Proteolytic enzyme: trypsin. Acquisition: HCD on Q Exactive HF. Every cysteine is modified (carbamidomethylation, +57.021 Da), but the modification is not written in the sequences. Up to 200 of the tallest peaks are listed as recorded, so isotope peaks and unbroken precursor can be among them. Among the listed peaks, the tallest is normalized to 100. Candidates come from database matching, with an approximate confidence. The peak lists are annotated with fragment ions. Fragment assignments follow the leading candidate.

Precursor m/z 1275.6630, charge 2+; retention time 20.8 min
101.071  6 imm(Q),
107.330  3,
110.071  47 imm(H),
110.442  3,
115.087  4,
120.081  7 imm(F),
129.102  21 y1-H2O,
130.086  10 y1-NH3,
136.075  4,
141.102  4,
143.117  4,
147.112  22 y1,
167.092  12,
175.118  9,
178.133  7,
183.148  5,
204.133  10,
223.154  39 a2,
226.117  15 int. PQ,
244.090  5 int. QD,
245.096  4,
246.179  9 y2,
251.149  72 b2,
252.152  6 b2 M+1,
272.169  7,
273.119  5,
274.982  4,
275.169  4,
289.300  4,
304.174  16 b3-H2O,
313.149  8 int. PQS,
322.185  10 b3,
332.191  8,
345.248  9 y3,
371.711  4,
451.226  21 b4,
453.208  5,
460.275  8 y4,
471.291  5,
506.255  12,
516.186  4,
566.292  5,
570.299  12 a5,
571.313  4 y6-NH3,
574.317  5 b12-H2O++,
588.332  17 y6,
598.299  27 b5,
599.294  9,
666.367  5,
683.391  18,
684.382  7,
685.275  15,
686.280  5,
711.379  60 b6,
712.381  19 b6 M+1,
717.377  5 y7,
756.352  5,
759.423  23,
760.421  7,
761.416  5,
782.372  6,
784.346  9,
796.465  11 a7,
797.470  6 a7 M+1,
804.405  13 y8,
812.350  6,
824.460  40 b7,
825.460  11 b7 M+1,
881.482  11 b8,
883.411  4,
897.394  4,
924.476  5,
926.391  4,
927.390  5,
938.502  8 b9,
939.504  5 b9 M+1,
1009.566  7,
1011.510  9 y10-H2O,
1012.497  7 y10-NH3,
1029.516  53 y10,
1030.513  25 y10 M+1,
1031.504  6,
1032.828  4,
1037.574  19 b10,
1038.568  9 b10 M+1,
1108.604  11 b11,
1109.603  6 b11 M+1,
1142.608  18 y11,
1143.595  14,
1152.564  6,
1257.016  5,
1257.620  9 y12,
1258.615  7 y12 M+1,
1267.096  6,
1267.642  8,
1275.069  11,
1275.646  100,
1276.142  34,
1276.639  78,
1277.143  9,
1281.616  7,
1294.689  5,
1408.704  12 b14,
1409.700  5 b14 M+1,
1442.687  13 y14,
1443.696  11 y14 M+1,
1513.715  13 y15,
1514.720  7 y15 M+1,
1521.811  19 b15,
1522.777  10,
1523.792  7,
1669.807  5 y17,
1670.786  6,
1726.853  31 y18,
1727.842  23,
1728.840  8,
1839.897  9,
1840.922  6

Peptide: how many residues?
Residues: 25.

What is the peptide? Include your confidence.
  HLAEFLIGGVAGQDLPQSEGADVVK (prob. 99%)

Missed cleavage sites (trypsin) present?
None were missed.

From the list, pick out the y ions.
y1, y2, y3, y4, y6, y7, y8, y10, y11, y12, y14, y15, y17 and y18.

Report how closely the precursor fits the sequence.
Since the calculated m/z is 1275.6636, the error works out to -0.4 ppm.